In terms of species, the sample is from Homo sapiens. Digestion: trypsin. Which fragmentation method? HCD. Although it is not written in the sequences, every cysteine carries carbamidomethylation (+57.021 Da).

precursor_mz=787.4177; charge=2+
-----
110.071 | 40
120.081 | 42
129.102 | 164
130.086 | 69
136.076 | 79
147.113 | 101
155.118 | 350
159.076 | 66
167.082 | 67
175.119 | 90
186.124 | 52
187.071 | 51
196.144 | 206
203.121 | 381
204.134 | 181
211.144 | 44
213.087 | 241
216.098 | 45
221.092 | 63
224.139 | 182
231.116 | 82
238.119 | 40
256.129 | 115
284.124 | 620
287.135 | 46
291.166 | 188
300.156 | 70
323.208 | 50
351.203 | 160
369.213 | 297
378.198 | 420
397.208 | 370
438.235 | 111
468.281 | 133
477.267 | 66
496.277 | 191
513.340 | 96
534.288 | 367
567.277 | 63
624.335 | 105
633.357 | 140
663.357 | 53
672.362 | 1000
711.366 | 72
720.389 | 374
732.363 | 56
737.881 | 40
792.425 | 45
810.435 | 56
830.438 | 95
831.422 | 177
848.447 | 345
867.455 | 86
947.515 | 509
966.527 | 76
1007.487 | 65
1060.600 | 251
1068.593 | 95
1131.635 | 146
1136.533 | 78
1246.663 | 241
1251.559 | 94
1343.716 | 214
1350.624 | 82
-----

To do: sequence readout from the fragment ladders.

At charge 2+, a precursor m/z of 787.4177 gives a neutral mass of 1572.821 Da.

In the y series, reading runs from the C-terminus and begins at water plus a proton (19.018):
y1 147.113: +128.095 = K
y2 204.134: +57.021 = G
y3 291.166: +87.032 = S
y4 378.198: +87.032 = S
y5 477.267: +99.069 = V
y6 534.288: +57.021 = G
y7 633.357: +99.069 = V
y8 720.389: +87.032 = S
y9 848.447: +128.058 = Q
y10 947.515: +99.068 = V
y11 1060.600: +113.085 = L/I
y12 1131.635: +71.035 = A
y13 1246.663: +115.028 = perhaps D
y14 1343.716: +97.053 = P
Delta (MH+ - last y): 230.11 = a gap consistent with M + V

What the steps support is [gap 230.11]P[gap 115.028]ALVQSVGVSSGK; they leave the rest open. Read L as L or I.

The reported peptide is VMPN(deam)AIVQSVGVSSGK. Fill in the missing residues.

230.11 Da is VM, whose residues add up to 230.109.
115.028 Da is N(deam), whose residues add up to 115.027.
Total: 1572.818 Da calculated, 1572.821 Da from the precursor.

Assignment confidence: high
Explained peaks: y1 at 147.113, y2 at 204.134, y3 at 291.166, y4 at 378.198, y5 at 477.267, y6 at 534.288, y7 at 633.357, y8 at 720.389, y9 at 848.447, y10 at 947.515, y11 at 1060.600, y12 at 1131.635, y13 at 1246.663, y14 at 1343.716, y14++ at 672.362, y15++ at 737.881, b2 at 231.116, y1-H2O at 129.102, y1-NH3 at 130.086, y2-H2O at 186.124, y9-H2O at 830.438, y9-NH3 at 831.422, y14-H2O++ at 663.357, a2 at 203.121, int(N(deam)A-CO) at 159.076, int(N(deam)A) at 187.071, int(PN(deam)) at 213.087, int(QS) at 216.098, int(PN(deam)A) at 284.124, int(N(deam)AI) at 300.156, int(PN(deam)AI) at 397.208, int(PN(deam)AIV) at 496.277, int(PN(deam)AIVQ) at 624.335